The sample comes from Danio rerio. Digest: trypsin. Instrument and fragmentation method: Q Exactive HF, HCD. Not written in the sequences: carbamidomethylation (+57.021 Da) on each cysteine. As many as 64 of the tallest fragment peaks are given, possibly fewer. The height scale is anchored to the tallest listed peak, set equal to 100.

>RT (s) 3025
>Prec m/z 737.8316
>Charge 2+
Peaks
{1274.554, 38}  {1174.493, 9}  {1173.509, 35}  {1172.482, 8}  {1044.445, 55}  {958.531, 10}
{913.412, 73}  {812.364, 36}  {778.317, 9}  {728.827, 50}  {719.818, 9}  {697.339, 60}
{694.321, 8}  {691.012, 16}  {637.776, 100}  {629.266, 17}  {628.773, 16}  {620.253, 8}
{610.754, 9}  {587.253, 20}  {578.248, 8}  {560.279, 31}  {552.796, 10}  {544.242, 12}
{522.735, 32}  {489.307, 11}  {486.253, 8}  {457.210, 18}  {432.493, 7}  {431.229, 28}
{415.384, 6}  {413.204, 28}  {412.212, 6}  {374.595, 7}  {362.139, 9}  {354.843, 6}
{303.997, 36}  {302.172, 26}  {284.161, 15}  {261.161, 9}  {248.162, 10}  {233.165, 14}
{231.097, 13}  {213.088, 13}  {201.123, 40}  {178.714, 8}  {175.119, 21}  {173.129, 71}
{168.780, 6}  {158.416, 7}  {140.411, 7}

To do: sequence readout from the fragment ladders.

Given a precursor m/z of 737.8316 and a charge of 2+, the neutral mass equals 1473.649 Da.

y ladder as read from the C-terminus, with water plus a proton (19.018) as the base:
y1 175.119: +156.101 = R
y3 431.229: +256.110 = a gap consistent with Q + Q
y4 560.279: +129.050 = E
y5 697.339: +137.060 = H
y6 812.364: +115.025 = D
y7 913.412: +101.048 = T
y9 1173.509: +260.097 = possibly E + M, or P + Y (order not shown)
y10 1274.554: +101.045 = T
From the final y ion to the full peptide (MH+): 200.10 = possibly L/I + S, or T + V (order not shown)

Take a proton (1.007) as the start and read the b series from the N-terminus:
b2 201.123: +200.116 = possibly L/I + S, or T + V (order not shown)
b3 302.172: +101.049 = T
b ion 778.317: +476.145 = an unread stretch
b ion 1172.482: +394.165 = an unread stretch
Gap between the last b ion and the whole peptide (MH+, less water): 284.16 = possibly Q + R (order not shown)

The complement of y 431.229 lies 128.05 from b 1172.482: Q
The complement of y 175.119 lies 128.06 from b 1172.482: Q

From these steps alone: (200.116 Da)T(260.097 Da)TDHEQQR.

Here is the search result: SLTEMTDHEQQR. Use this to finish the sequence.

SL accounts for the 200.116 gap (calc. 200.116).
EM accounts for the 260.097 gap (calc. 260.083).
Calculated mass 1473.652 Da; observed 1473.649 Da.

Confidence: very strong, 99%
Fragment ions:
173.129	a2
175.119	y1
201.123	b2
213.088	internal TE-H2O
231.097	internal TE
284.161	b3-H2O
302.172	b3
362.139	internal TEM
413.204	b4-H2O
431.229	y3
457.210	y7++
522.735	y8++
544.242	b5-H2O
560.279	y4
578.248	y9-H2O++
587.253	y9++
628.773	y10-H2O++
629.266	y10-NH3++
637.776	y10++
694.321	y11++
697.339	y5
728.827	p-H2O++
778.317	b7
812.364	y6
913.412	y7
1044.445	b9
1172.482	b10
1173.509	y9
1274.554	y10